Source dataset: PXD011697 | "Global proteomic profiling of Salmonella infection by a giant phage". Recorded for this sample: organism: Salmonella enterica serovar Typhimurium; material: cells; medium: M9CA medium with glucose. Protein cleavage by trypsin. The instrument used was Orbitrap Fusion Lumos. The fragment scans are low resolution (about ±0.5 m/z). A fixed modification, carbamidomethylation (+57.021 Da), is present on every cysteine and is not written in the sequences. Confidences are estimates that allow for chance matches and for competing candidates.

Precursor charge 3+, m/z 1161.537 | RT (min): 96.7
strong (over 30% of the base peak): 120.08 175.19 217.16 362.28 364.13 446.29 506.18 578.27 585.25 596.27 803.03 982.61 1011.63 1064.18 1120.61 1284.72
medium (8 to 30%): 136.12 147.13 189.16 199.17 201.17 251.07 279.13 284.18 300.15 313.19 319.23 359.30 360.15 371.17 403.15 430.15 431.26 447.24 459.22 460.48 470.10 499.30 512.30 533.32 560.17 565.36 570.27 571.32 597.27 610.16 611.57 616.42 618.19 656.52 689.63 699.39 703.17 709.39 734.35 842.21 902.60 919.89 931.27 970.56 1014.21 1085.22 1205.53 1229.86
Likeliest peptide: SEFMTMTSGTGLLYSTFSHYDDIRPGEVGQR
Confidence: 0.90
Also possible: nothing close
Modifications: none; Elemental formula: C151H228N40O51S2; Calculated mass: 3481.5919 Da; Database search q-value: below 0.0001; Observed mass: 3481.589 Da
Fragment matches: 120.08 is imm(F); 136.12 is imm(Y); 175.19 is y1; 189.16 is a2; 199.17 is b2-H2O; 217.16 is b2; 360.15 is y3; 364.13 is b3; 459.22 is y4; 571.32 is y5-NH3; 578.27 is b5-H2O; 596.27 is b5; 703.17 is y12^2; 982.61 is y17^2; 1011.63 is y9; 1064.18 is y18^2; 1120.61 is y19^2; 1205.53 is y21^2; 1284.72 is y23^2